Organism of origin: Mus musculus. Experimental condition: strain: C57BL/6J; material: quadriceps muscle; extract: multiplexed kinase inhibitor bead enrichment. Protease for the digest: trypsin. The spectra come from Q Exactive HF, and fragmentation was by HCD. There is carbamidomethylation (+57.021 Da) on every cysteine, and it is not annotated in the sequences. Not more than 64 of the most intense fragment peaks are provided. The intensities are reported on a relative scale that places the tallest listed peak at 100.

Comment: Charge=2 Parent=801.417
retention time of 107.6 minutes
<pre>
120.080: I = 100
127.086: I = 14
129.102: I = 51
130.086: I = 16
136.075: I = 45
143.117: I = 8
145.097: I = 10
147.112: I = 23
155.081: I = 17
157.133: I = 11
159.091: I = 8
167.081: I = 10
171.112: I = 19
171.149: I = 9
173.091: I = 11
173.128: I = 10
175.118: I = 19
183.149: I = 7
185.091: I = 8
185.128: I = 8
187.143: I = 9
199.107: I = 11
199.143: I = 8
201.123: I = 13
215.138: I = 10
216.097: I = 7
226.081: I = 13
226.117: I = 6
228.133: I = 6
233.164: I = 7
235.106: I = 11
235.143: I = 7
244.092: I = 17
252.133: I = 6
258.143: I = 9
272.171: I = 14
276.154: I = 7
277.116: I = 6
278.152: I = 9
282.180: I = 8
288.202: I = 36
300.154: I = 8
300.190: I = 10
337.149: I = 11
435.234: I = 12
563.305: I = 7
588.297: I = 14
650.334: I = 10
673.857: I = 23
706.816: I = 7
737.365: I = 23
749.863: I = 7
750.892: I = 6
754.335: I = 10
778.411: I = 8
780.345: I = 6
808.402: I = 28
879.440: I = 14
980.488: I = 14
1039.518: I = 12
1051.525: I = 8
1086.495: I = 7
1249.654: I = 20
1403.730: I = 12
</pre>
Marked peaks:
m/z 175.12: y1
m/z 288.20: y2
m/z 778.41: y6
m/z 1039.52: y8
m/z 1249.65: y10
m/z 673.86: y11(2+)
m/z 1403.73: y12
m/z 750.89: y13(2+)
m/z 199.11: b2
m/z 171.11: a2
m/z 228.13: a3
m/z 252.13: int PGP
m/z 120.08: imm F
Top candidate: TPGPPINFVFEDIR, high, 99%
Modifications: none | Monoisotopic mass: 1600.8249 Da | Share of listed intensity explained: 31% | Source protein: Titin (Ttn, A2ASS6) | Location: 16590-16603 | Measured neutral mass: 1600.819 Da